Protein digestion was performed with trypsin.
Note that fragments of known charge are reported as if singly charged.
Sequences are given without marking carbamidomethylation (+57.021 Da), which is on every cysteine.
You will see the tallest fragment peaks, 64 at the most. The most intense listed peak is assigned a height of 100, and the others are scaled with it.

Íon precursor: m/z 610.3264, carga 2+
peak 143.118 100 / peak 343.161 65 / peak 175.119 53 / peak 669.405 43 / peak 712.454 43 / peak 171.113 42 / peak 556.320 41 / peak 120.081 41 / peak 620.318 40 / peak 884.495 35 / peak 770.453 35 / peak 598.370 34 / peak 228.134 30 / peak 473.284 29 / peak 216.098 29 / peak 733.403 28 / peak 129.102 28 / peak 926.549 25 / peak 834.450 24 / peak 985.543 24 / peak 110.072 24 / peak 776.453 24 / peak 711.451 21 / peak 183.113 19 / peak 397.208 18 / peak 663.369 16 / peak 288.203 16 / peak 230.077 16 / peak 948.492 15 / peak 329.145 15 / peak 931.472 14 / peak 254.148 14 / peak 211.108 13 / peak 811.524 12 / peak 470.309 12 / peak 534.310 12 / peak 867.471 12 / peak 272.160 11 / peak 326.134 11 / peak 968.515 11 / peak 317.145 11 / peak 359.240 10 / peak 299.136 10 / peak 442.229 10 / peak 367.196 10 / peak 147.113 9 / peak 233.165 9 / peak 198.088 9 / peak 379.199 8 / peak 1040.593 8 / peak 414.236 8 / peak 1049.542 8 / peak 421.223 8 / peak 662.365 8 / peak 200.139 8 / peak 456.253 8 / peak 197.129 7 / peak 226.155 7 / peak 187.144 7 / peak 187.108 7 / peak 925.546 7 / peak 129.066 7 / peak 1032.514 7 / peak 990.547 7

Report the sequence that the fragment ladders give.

Neutral mass 1218.638 Da (precursor m/z 610.3264, 2+).

y ions, from the C-terminus, starting at water plus a proton (19.018):
y1 175.119: +156.101 = R
y2 288.203: +113.084 = L/I
y3 359.240: +71.037 = A
y4 473.284: +114.044 = N
y5 620.318: +147.034 = M(+15.99)
y6 733.403: +113.085 = L/I
y7 834.450: +101.047 = T
y8 948.492: +114.042 = N
y9 1049.542: +101.050 = T
Last y ion to whole peptide (MH+): 170.10 = a gap, perhaps A + V, or G + L/I

The b ladder begins at 1.007 (a proton) and is read from the N-terminus:
b2 171.113: +170.106 = a gap, perhaps A + V, or G + L/I
b3 272.160: +101.047 = T

From these steps alone: <gap 170.106>TNTLM[Oxidation]NALR. Any L could be I.

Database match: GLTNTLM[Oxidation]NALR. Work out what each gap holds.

Gap 170.106 -> GL (170.106)
Total: 1218.639 Da calculated, 1218.638 Da from the precursor.

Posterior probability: 99%
Peak identities: [(175.12, "y1"), (288.20, "y2"), (359.24, "y3"), (473.28, "y4"), (620.32, "y5"), (733.40, "y6"), (834.45, "y7"), (948.49, "y8"), (1049.54, "y9"), (171.11, "b2"), (272.16, "b3"), (456.25, "y4-17"), (556.32, "y5-64"), (669.41, "y6-64"), (770.45, "y7-64"), (884.50, "y8-64"), (931.47, "y8-17"), (985.54, "y9-64"), (1032.51, "y9-17"), (254.15, "b3-18"), (143.12, "a2"), (299.14, "TNT-18 internal"), (317.15, "TNT internal")]